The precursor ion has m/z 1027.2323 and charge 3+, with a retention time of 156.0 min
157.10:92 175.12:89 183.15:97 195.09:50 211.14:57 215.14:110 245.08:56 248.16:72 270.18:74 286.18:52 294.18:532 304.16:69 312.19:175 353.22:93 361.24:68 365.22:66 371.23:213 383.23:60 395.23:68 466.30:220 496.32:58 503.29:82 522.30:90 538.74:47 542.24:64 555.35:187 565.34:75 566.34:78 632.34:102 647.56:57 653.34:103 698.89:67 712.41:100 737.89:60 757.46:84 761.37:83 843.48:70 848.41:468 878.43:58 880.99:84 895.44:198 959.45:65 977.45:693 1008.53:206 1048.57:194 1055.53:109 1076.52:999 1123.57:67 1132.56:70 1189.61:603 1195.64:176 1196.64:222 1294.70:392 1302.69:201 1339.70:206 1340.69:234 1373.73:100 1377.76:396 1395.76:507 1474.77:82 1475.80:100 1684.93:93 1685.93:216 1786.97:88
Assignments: 1076.52: y9+ | 977.45: y8+ | 1189.61: y10+ | 294.18: internal TPL-H2O | 1395.76: b12+ | 848.41: y7+ | 1377.76: b12-H2O+ | 1294.70: b11+ | 1196.64: b10+ 13C | 466.30: b4-H2O+ | 371.23: b3+ | 1302.69: y11+ | 1048.57: b9+ | 555.35: b5+ | 1195.64: b10+ | 312.19: internal TPL | 215.14: internal LT | 632.34: y5+ | 1475.80: b13-NH3+ | 1373.73: y12+ | 183.15: internal PL-CO | 353.22: b3-H2O+ | 1684.93: y15+ | 157.10: b1+ | 175.12: y1+ | 880.99: b16-NH3++ | 761.37: y6+ | 1474.77: y13+ | 503.29: y4+ | 270.18: b2+ | 304.16: y2+ | 959.45: y8-H2O+ | 542.24: internal EHQF | 737.89: y13++ | 383.23: internal PLTA | 496.32: internal PLTAL | 211.14: internal PL | 286.18: internal TLA
Top candidate: (carb)-ILTLAVEHQFVTPLTALLVESEEAKER, 80%
Measured neutral mass: 3078.675 Da

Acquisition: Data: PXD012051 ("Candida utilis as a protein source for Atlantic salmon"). Sample source (organism): Salmo salar. Enzymatic digestion was performed using trypsin. The mass spectrometer used for acquisition was Q Exactive.